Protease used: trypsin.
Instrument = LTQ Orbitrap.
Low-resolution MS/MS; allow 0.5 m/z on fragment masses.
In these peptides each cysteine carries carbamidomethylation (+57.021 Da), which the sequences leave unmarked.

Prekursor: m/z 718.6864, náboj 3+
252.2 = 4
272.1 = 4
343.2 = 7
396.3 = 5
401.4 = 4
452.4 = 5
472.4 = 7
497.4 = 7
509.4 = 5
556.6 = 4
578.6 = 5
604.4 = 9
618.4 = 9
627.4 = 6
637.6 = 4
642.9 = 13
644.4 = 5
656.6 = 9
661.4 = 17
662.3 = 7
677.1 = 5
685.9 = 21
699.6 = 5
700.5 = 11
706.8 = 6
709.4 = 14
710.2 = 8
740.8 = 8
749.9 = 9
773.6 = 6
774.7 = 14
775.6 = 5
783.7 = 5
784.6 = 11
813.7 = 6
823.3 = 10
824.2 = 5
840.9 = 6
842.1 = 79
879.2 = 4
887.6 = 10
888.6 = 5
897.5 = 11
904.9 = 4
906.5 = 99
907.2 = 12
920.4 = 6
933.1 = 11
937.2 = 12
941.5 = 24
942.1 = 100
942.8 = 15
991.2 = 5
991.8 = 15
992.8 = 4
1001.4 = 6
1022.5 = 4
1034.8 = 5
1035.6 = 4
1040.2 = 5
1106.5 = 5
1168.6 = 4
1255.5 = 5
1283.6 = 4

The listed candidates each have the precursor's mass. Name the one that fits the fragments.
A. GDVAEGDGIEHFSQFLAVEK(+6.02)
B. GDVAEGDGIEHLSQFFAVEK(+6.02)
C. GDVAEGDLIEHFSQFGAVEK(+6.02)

C, peptide GDVAEGDLIEHFSQFGAVEK(+6.02).

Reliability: 0.99
Peak labels:
b3: 272.1
b4: 343.2
y4: 452.4
y5: 509.4
y11++: 642.9
b7: 644.4
y6: 656.6
y18+++: 661.4
b13++: 685.9
b14++: 749.9
y7: 784.6
b15++: 823.3
y15++: 842.1
b17++: 887.6
y16-H2O++: 897.5
y16++: 906.5
y17-H2O++: 933.1
b18++: 937.2
y17++: 942.1
y18++: 991.8
b12: 1283.6